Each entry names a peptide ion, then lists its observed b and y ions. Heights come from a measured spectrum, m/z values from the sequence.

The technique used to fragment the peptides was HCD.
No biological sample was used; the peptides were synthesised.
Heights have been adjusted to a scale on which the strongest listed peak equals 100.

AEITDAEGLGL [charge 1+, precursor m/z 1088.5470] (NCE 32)
<peaks>
189.123 / 19 = y2
201.087 / 100 = b2
302.207 / 5 = y3
314.171 / 47 = b3
359.229 / 6 = y4
415.219 / 27 = b4
488.271 / 6 = y5
530.246 / 41 = b5
601.283 / 31 = b6
730.325 / 13 = b7
787.347 / 45 = b8
</peaks>

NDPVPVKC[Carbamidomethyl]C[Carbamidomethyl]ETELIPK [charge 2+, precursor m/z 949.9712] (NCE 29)
<peaks>
147.113 / 9 = y1
230.077 / 5 = b2
244.166 / 100 = y2
327.130 / 23 = b3
357.250 / 4 = y3
426.198 / 14 = b4
639.315 / 6 = y10^2
715.308 / 11 = b12^2
737.376 / 46 = y12^2
835.436 / 30 = y14^2
1149.528 / 8 = y9
1277.623 / 5 = y10
1429.609 / 6 = b12
1473.744 / 24 = y12
1542.693 / 9 = b13
1655.777 / 25 = b14
</peaks>

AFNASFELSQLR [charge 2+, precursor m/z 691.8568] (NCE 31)
<peaks>
175.119 / 13 = y1
219.113 / 27 = b2
288.203 / 9 = y2
333.156 / 40 = b3
404.193 / 12 = b4
416.262 / 8 = y3
446.748 / 1 = y7^2
491.225 / 4 = b5
503.294 / 34 = y4
616.378 / 37 = y5
638.293 / 1 = b6
745.420 / 49 = y6
767.336 / 1 = b7
892.489 / 67 = y7
979.521 / 100 = y8
1050.558 / 39 = y9
1164.601 / 36 = y10
</peaks>

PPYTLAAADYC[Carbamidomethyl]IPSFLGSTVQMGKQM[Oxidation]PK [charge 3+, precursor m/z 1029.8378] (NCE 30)
<peaks>
147.113 / 6 = y1
244.166 / 21 = y2
358.176 / 14 = b3
391.201 / 11 = y3
459.224 / 8 = b4
572.308 / 15 = b5
643.345 / 32 = b6
654.326 / 12 = y12^2
704.376 / 24 = y6
710.868 / 11 = y13^2
714.382 / 35 = b7
785.419 / 36 = b8
835.416 / 21 = y7
876.445 / 40 = y16^2
900.446 / 100 = b9
932.987 / 6 = y17^2
963.475 / 18 = y8
1062.543 / 17 = y9
1063.510 / 36 = b10
1163.591 / 18 = y10
1223.540 / 43 = b11
1250.623 / 13 = y11
1307.645 / 43 = y12
1336.624 / 50 = b12
1420.729 / 12 = y13
1751.882 / 22 = y16
</peaks>

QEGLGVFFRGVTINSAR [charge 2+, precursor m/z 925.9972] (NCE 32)
<peaks>
175.119 / 79 = y1
258.108 / 14 = b2
315.130 / 20 = b3
447.231 / 9 = y4
485.235 / 5 = b5
560.315 / 10 = y5
584.304 / 9 = b6
634.349 / 7 = y11^2
661.363 / 13 = y6
712.394 / 10 = y13^2
797.447 / 100 = y15^2
817.453 / 27 = y8
1034.542 / 11 = b9
1518.806 / 8 = b14
1676.875 / 14 = b16
</peaks>

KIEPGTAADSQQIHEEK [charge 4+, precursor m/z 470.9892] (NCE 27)
<peaks>
147.113 / 10 = y1
234.644 / 2 = b4^2
271.632 / 2 = y4^2
276.155 / 12 = y2
313.679 / 3 = b6^2
328.174 / 4 = y5^2
371.229 / 22 = b3
371.844 / 3 = y9^3
392.203 / 2 = y6^2
395.523 / 4 = y10^3
405.198 / 14 = y3
419.202 / 3 = y11^3
456.233 / 8 = y7^2
499.749 / 55 = y8^2
504.243 / 3 = y14^3
525.303 / 21 = b5
542.257 / 33 = y4
557.262 / 82 = y9^2
592.781 / 100 = y10^2
626.351 / 21 = b6
628.299 / 29 = y11^2
655.341 / 18 = y5
678.823 / 3 = y12^2
697.388 / 16 = b7
707.334 / 2 = y13^2
783.400 / 13 = y6
911.458 / 5 = y7
998.490 / 4 = y8
1113.517 / 3 = y9
</peaks>

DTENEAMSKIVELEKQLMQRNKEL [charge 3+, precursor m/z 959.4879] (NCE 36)
<peaks>
132.102 / 10 = y1
217.082 / 100 = b2
346.124 / 25 = b3
389.239 / 7 = y3
460.167 / 22 = b4
589.210 / 36 = b5
659.383 / 27 = y5
660.247 / 10 = b6
787.442 / 34 = y6
918.483 / 56 = y7
</peaks>

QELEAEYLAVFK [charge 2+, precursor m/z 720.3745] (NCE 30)
<peaks>
147.113 / 28 = y1
258.108 / 49 = b2
294.181 / 100 = y2
371.193 / 20 = b3
393.250 / 32 = y3
464.287 / 36 = y4
500.235 / 6 = b4
571.272 / 2 = b5
577.371 / 23 = y5
700.315 / 2 = b6
740.434 / 43 = y6
863.378 / 3 = b7
869.477 / 34 = y7
940.514 / 74 = y8
1047.499 / 2 = b9
1069.556 / 39 = y9
1182.641 / 44 = y10
1311.683 / 9 = y11
</peaks>

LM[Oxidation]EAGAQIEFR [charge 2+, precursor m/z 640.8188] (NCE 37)
<peaks>
175.119 / 19 = y1
261.127 / 28 = b2
322.187 / 37 = y2
390.169 / 13 = b3
451.230 / 13 = y3
461.206 / 3 = b4
564.314 / 12 = y4
692.373 / 15 = y5
763.410 / 14 = y6
820.431 / 69 = y7
891.468 / 65 = y8
1020.511 / 100 = y9
1167.546 / 1 = y10
</peaks>

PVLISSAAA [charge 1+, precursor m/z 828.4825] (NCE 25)
<peaks>
161.092 / 3 = y2
197.128 / 20 = b2
310.213 / 100 = b3
406.193 / 5 = y5
423.297 / 82 = b4
510.329 / 50 = b5
519.277 / 22 = y6
597.361 / 23 = b6
632.361 / 25 = y7
668.398 / 74 = b7
739.435 / 99 = b8
</peaks>